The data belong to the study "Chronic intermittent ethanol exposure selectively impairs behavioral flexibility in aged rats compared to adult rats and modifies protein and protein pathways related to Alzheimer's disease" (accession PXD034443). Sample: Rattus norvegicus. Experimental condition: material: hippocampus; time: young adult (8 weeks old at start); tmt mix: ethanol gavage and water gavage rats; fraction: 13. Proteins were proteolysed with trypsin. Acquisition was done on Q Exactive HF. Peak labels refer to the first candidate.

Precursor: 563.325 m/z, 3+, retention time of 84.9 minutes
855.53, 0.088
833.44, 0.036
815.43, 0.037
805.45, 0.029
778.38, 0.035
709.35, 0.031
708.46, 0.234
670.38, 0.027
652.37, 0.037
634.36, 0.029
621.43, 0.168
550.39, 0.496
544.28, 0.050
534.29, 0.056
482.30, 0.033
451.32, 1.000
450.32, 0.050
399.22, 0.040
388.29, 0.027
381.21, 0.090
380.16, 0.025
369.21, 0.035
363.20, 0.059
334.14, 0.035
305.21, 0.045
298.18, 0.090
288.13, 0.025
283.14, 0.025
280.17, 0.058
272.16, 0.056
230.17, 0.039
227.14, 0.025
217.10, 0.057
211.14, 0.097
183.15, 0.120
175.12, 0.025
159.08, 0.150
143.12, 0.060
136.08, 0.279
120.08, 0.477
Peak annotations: y(1) +K(tmtpro) (451.32), y(2) +V (550.39), y(3) +A (621.43), y(4) +S (708.46), y(5) +F (855.53), b(2) +TG (159.08), b(3) +L (272.16), b(4) +P (369.21), b(5) +L (482.30), b(7) +ST (670.38), b(8) +Y (833.44), b(7)-18 (652.37), b(8)-18 (815.43), a(8) (805.45), int. LP-28 (183.15), int. LP (211.14), int. PLS-18 (280.17), int. PLS (298.18), int. PLST (399.22), int. PLSTYF (709.35), imm(F) (120.08), imm(Y) (136.08), intact tag (305.21)
Leading candidate: TGLPLSTYFSAVK(tmtpro)
Chance of being right: 0.50
Other possibilities: TGLPISTYFSAVK(tmtpro) (prob. 0.50)
Neutral mass: 1686.953 Da